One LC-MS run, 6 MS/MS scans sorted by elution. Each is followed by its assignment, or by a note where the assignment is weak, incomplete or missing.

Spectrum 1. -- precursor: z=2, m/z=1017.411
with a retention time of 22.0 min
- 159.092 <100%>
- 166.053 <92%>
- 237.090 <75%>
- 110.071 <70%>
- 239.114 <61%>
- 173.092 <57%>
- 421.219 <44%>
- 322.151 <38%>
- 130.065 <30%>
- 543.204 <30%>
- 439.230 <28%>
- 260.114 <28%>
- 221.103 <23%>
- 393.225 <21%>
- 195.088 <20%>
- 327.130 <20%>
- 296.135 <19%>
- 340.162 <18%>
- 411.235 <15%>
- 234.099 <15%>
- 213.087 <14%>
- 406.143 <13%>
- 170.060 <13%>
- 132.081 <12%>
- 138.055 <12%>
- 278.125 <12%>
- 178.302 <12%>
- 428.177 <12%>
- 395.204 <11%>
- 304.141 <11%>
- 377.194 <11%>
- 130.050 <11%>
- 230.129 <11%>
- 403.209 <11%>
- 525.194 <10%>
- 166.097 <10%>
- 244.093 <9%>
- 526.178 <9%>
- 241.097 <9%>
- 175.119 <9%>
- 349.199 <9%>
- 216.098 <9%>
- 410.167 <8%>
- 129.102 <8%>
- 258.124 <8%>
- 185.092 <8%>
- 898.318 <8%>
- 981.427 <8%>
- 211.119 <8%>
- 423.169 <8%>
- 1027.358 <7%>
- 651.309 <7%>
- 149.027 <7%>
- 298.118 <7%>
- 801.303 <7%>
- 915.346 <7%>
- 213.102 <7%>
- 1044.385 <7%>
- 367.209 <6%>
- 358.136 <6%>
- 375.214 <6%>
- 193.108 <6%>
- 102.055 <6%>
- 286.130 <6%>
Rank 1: HTTVPDNTDGSNNEEWAM(+15.99)
Estimated confidence: 90%
Ion assignments: 166.053 -> y1; 237.090 -> y2; 423.169 -> y3; 239.114 -> b2; 340.162 -> b3; 439.230 -> b4; 651.309 -> b6; 981.427 -> b9; 173.092 -> y2-CH4SO; 221.103 -> b2-H2O; 322.151 -> b3-H2O; 421.219 -> b4-H2O; 211.119 -> a2; 411.235 -> a4; 185.092 -> int. PD-CO; 213.087 -> int. PD; 216.098 -> int. NT; 230.129 -> int. WA-CO; 244.093 -> int. NE; 258.124 -> int. WA; 327.130 -> int. PDN; 358.136 -> int. NNE; 428.177 -> int. PDNT; 543.204 -> int. PDNTD; 102.055 -> imm(E); 110.071 -> imm(H); 159.092 -> imm(W)

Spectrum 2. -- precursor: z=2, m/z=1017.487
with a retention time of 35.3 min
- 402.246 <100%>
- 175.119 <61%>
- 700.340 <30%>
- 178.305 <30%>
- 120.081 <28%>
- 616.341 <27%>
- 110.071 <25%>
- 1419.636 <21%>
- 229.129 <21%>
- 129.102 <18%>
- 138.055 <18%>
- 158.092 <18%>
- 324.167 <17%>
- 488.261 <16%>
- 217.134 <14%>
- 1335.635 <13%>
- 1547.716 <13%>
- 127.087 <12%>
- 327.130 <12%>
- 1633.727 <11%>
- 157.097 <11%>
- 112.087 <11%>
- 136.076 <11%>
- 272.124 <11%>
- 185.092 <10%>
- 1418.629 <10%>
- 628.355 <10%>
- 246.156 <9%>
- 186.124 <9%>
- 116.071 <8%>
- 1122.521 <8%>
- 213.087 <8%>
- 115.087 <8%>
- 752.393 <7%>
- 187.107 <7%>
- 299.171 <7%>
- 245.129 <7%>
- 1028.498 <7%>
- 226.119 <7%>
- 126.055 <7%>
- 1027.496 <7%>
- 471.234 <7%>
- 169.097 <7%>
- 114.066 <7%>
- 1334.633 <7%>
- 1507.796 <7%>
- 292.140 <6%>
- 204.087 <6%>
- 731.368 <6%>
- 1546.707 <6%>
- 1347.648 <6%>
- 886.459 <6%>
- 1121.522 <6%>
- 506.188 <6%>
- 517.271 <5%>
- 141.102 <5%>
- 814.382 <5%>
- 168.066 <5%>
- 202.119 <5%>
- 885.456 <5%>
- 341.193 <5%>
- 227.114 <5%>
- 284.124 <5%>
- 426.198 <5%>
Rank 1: FPSRPDNVNFEDVDGVAR
Estimated confidence: 99%
Ion assignments: 175.119 -> y1; 246.156 -> y2; 402.246 -> y4; 517.271 -> y5; 616.341 -> y6; 731.368 -> y7; 1121.522 -> y10; 1334.633 -> y12; 1546.707 -> y14; 245.129 -> b2; 488.261 -> b4; 700.340 -> b6; 814.382 -> b7; 1027.496 -> b9; 1418.629 -> b12; 158.092 -> y1-NH3; 229.129 -> y2-NH3; 471.234 -> b4-NH3; 217.134 -> a2; 129.102 -> int. GV-CO; 157.097 -> int. GV; 185.092 -> int. PS; 213.087 -> int. PD; 272.124 -> int. VDG; 327.130 -> int. PDN; 341.193 -> int. PSR; 426.198 -> int. PDNV; 506.188 -> int. NFED; 112.087 -> imm(R-NH3); 120.081 -> imm(F); 1028.498 -> b9 iso1; 1122.521 -> y10 iso1

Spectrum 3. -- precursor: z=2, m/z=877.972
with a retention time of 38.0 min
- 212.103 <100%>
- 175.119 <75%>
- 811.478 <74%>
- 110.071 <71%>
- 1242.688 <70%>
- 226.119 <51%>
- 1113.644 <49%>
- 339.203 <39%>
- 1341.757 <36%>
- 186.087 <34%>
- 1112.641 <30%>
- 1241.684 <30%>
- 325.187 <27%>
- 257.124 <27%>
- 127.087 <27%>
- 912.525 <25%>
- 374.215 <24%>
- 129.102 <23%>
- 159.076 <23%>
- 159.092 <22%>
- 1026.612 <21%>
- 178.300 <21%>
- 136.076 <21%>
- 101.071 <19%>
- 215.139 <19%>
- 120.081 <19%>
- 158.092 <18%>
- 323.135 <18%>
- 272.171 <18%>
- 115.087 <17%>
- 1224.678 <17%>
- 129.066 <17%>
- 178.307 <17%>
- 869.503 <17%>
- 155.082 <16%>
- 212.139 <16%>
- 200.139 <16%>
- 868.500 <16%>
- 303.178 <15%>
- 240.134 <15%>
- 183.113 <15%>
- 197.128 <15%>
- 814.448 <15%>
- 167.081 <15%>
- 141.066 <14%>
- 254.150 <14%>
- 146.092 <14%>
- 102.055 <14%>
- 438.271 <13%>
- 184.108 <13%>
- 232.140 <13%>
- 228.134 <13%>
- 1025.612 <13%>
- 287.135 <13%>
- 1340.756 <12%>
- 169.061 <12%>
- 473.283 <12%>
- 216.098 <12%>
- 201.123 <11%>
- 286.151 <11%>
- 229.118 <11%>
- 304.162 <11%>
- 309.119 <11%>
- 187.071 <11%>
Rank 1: ASAGQVESLTPQLVAAGR
Estimated confidence: 99%
Ion assignments: 175.119 -> y1; 232.140 -> y2; 303.178 -> y3; 374.215 -> y4; 473.283 -> y5; 811.478 -> y8; 912.525 -> y9; 1025.612 -> y10; 1112.641 -> y11; 1241.684 -> y12; 1340.756 -> y13; 159.076 -> b2; 287.135 -> b4; 158.092 -> y1-NH3; 286.151 -> y3-NH3; 141.066 -> b2-H2O; 212.103 -> b3-H2O; 216.098 -> int. SAG; 257.124 -> int. AGQ; 339.203 -> int. PQL; 438.271 -> int. PQLV; 101.071 -> imm(Q); 102.055 -> imm(E)

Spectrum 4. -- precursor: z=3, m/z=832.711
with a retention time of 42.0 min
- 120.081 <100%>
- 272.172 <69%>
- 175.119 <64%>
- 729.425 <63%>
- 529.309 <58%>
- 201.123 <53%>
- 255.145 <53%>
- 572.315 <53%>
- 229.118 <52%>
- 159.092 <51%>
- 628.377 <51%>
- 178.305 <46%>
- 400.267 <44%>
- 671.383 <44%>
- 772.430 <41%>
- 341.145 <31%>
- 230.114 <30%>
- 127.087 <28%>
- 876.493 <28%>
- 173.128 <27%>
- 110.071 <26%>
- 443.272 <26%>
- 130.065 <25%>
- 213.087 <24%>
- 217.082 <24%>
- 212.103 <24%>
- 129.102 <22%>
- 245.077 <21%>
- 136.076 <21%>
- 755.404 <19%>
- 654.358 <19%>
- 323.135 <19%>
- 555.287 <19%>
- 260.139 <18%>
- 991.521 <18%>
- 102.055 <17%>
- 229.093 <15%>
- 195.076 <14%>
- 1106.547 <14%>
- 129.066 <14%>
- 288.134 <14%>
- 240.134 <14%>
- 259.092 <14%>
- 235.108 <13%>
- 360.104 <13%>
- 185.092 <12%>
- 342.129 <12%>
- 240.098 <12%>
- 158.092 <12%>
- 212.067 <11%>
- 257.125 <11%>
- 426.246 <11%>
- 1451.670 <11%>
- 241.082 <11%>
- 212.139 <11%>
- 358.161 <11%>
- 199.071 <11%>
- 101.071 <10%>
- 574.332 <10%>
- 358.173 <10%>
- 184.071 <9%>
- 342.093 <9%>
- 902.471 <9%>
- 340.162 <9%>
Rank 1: none found

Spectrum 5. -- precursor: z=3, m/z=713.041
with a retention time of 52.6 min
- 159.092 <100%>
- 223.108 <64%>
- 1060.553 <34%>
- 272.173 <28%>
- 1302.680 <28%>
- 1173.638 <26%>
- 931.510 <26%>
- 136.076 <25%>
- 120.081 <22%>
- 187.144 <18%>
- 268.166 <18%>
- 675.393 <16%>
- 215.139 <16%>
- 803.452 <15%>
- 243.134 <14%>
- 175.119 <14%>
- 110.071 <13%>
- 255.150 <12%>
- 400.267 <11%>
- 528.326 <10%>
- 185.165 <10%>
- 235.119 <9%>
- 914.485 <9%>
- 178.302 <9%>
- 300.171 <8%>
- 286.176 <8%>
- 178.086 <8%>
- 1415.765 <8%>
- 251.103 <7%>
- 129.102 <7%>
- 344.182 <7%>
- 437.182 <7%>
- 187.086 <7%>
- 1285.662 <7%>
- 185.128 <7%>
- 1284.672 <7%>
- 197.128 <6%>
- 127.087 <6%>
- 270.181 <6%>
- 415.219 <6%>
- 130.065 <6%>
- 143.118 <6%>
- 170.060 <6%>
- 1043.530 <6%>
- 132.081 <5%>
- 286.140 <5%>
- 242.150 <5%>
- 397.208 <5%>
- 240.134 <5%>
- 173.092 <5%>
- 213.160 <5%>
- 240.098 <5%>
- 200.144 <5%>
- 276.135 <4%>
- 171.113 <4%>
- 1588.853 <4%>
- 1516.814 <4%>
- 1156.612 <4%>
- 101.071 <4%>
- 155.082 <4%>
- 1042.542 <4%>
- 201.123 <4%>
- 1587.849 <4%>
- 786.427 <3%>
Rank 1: SYWLATIELEQQFQKPR
Estimated confidence: 99%
Ion assignments: 175.119 -> y1; 272.173 -> y2; 400.267 -> y3; 528.326 -> y4; 675.393 -> y5; 803.452 -> y6; 931.510 -> y7; 1060.553 -> y8; 1173.638 -> y9; 1302.680 -> y10; 1415.765 -> y11; 1516.814 -> y12; 1587.849 -> y13; 251.103 -> b2; 437.182 -> b3; 786.427 -> y6-NH3; 914.485 -> y7-NH3; 1042.542 -> y8-H2O; 1043.530 -> y8-NH3; 1156.612 -> y9-NH3; 1284.672 -> y10-H2O; 1285.662 -> y10-NH3; 223.108 -> a2; 155.082 -> int. AT-H2O; 173.092 -> int. AT; 185.128 -> int. LA; 187.144 -> int. TI-CO; 197.128 -> int. TI-H2O; 215.139 -> int. TI; 243.134 -> int. IE; 268.166 -> int. LAT-H2O; 276.135 -> int. QF; 286.176 -> int. LAT; 300.171 -> int. WL; 344.182 -> int. TIE; 415.219 -> int. ATIE; 101.071 -> imm(Q); 120.081 -> imm(F); 136.076 -> imm(Y); 159.092 -> imm(W); 1588.853 -> y13 iso1

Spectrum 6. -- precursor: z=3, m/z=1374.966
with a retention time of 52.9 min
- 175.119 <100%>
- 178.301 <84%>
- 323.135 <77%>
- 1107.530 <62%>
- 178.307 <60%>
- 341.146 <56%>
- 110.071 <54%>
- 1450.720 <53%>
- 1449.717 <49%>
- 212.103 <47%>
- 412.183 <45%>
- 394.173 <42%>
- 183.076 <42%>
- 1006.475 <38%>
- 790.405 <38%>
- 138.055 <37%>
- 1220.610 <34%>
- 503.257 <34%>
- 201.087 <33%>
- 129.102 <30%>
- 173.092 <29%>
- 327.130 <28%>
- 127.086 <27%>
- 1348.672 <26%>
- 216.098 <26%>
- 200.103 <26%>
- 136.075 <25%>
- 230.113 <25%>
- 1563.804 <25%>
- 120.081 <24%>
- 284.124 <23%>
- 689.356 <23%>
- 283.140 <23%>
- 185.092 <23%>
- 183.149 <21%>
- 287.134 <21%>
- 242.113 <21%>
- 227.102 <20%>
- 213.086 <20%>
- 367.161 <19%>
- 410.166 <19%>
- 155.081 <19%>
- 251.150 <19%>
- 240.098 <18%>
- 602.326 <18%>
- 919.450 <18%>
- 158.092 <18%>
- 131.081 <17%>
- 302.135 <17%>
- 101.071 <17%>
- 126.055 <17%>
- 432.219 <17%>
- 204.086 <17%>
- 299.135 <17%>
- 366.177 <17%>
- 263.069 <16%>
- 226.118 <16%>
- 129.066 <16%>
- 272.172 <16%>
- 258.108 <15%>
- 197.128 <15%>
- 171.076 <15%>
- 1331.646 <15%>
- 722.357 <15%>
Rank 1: EAGTAQSGAETAIM(+15.99)DASDDIGATQNHLTQITSETSVAQER isolated at M+2
Estimated confidence: 85%
Also possible: none of these [15%]
Ion assignments: 175.119 -> y1; 432.219 -> y3; 503.257 -> y4; 602.326 -> y5; 689.356 -> y6; 790.405 -> y7; 919.450 -> y8; 1006.475 -> y9; 1107.530 -> y10; 1220.610 -> y11; 1348.672 -> y12; 1449.717 -> y13; 201.087 -> b2; 258.108 -> b3; 158.092 -> y1-NH3; 287.134 -> y2-NH3; 1331.646 -> y12-NH3; 183.076 -> b2-H2O; 240.098 -> b3-H2O; 341.146 -> b4-H2O; 412.183 -> b5-H2O; 173.092 -> a2; 230.113 -> a3; 129.066 -> int. AG; 200.103 -> int. AQ; 216.098 -> int. QS; 251.150 -> int. HL; 263.069 -> int. M(+15.99)D; 284.124 -> int. AET-H2O; 302.135 -> int. AET; 101.071 -> imm(Q); 110.071 -> imm(H); 1450.720 -> y13 iso1

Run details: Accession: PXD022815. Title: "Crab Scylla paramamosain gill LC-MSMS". Sample: Scylla paramamosain. Proteolytic enzyme: trypsin. These are HCD spectra acquired on Orbitrap Fusion Lumos.